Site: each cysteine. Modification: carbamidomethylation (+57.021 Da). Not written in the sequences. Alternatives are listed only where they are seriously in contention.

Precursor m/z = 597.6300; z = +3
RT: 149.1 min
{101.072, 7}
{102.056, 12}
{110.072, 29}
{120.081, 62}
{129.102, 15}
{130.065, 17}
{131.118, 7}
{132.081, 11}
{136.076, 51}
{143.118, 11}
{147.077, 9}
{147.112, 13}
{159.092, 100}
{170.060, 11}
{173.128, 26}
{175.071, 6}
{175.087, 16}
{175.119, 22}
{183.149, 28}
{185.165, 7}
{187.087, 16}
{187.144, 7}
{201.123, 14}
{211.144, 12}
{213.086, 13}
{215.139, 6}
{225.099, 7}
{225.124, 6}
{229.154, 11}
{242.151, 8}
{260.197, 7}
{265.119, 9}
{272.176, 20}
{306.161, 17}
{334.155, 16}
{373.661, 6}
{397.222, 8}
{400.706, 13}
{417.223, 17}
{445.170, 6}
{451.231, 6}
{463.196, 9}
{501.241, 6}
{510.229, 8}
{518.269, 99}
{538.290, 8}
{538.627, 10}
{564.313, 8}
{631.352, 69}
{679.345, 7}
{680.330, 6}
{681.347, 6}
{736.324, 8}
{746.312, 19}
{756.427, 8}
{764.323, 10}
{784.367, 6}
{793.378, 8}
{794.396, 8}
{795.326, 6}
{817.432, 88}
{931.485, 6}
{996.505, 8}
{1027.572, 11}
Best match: FWEEATPIWITNQR
ID confidence: very high
Runners-up: none in contention
Formula: C84H119N21O23
Mass error: -5.9 ppm
Share of listed intensity explained: 58%
Protein: Ectonucleotide pyrophosphatase/phosphodiesterase family member 5 (ENPP5, Q9UJA9)
Protein's organism: Homo sapiens
Marked peaks:
{101.072, 7} [imm. Q]
{102.056, 12} [imm. E]
{110.072, 29} [?]
{120.081, 62} [imm. F]
{129.102, 15} [?]
{130.065, 17} [?]
{131.118, 7} [?]
{132.081, 11} [?]
{136.076, 51} [?]
{143.118, 11} [?]
{147.077, 9} [?]
{147.112, 13} [?]
{159.092, 100} [imm. W]
{170.060, 11} [?]
{173.128, 26} [?]
{175.071, 6} [?]
{175.087, 16} [?]
{175.119, 22} [y_1]
{183.149, 28} [internal PI-CO]
{185.165, 7} [?]
{187.087, 16} [?]
{187.144, 7} [internal IT-CO]
{201.123, 14} [?]
{211.144, 12} [internal PI]
{213.086, 13} [?]
{215.139, 6} [internal IT]
{225.099, 7} [?]
{225.124, 6} [?]
{229.154, 11} [?]
{242.151, 8} [?]
{260.197, 7} [?]
{265.119, 9} [?]
{272.176, 20} [?]
{306.161, 17} [a_2]
{334.155, 16} [b_2]
{373.661, 6} [?]
{397.222, 8} [internal PIW]
{400.706, 13} [y_6-NH3 2+]
{417.223, 17} [y_3]
{445.170, 6} [internal WEE]
{451.231, 6} [?]
{463.196, 9} [b_3]
{501.241, 6} [y_4-NH3]
{510.229, 8} [?]
{518.269, 99} [y_4]
{538.290, 8} [?]
{538.627, 10} [?]
{564.313, 8} [?]
{631.352, 69} [y_5]
{679.345, 7} [?]
{680.330, 6} [?]
{681.347, 6} [?]
{736.324, 8} [?]
{746.312, 19} [b_6-H2O]
{756.427, 8} [?]
{764.323, 10} [b_6]
{784.367, 6} [?]
{793.378, 8} [?]
{794.396, 8} [?]
{795.326, 6} [?]
{817.432, 88} [y_6]
{931.485, 6} [?]
{996.505, 8} [?]
{1027.572, 11} [y_8]

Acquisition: Source species: Homo sapiens. Enzymatic digestion was performed using trypsin. The fragments were produced by HCD.